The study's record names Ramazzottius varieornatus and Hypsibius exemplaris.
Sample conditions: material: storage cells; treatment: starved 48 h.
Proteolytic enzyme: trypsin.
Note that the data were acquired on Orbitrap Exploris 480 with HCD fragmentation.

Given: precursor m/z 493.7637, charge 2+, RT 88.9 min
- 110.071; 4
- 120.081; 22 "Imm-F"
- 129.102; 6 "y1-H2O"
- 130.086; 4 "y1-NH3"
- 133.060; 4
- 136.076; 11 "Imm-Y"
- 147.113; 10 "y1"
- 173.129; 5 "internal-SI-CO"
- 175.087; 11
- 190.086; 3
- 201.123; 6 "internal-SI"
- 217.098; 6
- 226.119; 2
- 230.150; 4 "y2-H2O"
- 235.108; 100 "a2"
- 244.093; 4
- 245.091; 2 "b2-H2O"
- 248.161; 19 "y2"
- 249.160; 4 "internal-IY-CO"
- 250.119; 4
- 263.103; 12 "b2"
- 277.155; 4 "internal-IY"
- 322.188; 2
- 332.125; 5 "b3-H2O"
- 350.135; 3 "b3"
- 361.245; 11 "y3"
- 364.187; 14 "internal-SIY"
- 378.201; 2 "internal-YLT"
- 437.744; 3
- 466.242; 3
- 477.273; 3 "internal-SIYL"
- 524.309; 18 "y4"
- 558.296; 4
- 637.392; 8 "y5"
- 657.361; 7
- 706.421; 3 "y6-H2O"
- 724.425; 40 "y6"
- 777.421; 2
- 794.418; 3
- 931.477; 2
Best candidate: DFSIYLTK, 0.99
Modified residues: none | Monoisotopic mass: 985.5120 Da | Precursor error: +0.8 ppm | Explained intensity: 83% | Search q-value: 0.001 | Measured neutral mass: 985.513 Da